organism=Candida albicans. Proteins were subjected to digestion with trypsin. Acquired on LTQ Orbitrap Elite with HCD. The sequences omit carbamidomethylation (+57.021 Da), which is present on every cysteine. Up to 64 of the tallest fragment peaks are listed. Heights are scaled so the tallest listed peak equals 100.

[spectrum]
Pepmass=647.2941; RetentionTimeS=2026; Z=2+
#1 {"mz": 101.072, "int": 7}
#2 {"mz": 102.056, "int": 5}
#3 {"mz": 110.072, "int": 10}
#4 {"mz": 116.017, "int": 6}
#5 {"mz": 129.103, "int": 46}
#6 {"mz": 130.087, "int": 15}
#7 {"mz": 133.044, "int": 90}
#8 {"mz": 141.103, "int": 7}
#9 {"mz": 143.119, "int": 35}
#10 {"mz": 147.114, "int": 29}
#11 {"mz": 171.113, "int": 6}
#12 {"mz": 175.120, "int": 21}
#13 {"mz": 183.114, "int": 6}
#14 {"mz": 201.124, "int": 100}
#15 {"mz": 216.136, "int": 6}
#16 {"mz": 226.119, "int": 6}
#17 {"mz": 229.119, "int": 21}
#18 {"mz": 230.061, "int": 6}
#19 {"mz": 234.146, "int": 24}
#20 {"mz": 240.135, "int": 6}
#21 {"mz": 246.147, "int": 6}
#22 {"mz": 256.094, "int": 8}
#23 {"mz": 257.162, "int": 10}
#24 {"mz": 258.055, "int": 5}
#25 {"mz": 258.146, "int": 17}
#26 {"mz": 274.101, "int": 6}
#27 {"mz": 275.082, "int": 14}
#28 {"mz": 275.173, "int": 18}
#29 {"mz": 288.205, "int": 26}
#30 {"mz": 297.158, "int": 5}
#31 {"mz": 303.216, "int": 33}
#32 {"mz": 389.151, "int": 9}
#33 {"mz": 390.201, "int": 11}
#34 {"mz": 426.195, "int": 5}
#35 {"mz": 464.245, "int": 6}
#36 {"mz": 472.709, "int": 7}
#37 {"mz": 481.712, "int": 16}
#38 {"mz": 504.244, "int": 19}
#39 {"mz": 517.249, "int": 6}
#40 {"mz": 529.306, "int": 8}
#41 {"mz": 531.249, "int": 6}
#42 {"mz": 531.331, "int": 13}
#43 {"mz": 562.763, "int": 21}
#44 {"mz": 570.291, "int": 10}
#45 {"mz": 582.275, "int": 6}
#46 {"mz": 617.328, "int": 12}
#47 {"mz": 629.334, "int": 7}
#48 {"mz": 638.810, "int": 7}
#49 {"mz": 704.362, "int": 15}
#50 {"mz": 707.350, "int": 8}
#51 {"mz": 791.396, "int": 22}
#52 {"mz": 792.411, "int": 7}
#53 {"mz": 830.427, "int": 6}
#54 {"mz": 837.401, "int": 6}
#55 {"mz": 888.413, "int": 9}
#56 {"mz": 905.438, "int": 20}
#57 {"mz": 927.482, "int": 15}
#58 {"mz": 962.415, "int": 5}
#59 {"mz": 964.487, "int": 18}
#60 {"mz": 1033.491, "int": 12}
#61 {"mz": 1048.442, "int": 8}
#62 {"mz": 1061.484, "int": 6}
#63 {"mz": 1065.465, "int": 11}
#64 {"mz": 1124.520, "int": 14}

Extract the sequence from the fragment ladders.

Taking the precursor at m/z 647.2941 with its charge of 2+, we get a neutral mass of 1292.574 Da.

Beginning at water plus a proton (19.018), read the y ions from the C-terminus:
y1 147.114: +128.096 = K
y2 275.173: +128.059 = Q
y3 390.201: +115.028 = D
y4 504.244: +114.043 = N
y5 617.328: +113.084 = L/I
y6 704.362: +87.034 = S
y7 791.396: +87.034 = S
y8 905.438: +114.042 = N
y9 1065.465: +160.027 = C(+57.02)
Difference between MH+ and the last y ion: 228.12 = tentatively D + L/I, or E + V, order unknown

b series, read from the N-terminus, beginning at a proton (1.007):
b2 229.119: +228.112 = tentatively D + L/I, or E + V, or M + P, order unknown
b3 389.151: +160.032 = C(+57.02)

What the steps support is {228.112}CNSSLNDQK; they leave the rest open. L = Leu or Ile.

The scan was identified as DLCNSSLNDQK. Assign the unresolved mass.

228.112: DL, 228.111 by calculation
Its calculated mass is 1292.567 Da, and the precursor gives 1292.574.

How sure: 0.99
Identified fragments: 101.072 [imm. Q] | 129.103 [y1-18] | 130.087 [y1-17] | 133.044 [imm. C(cam)] | 147.114 [y1] | 201.124 [a2] | 229.119 [b2] | 257.162 [y2-18] | 258.146 [y2-17] | 275.173 [y2] | 389.151 [b3] | 390.201 [y3] | 504.244 [y4] | 617.328 [y5] | 704.362 [y6] | 791.396 [y7] | 888.413 [y8-17] | 905.438 [y8] | 1048.442 [y9-17] | 1065.465 [y9]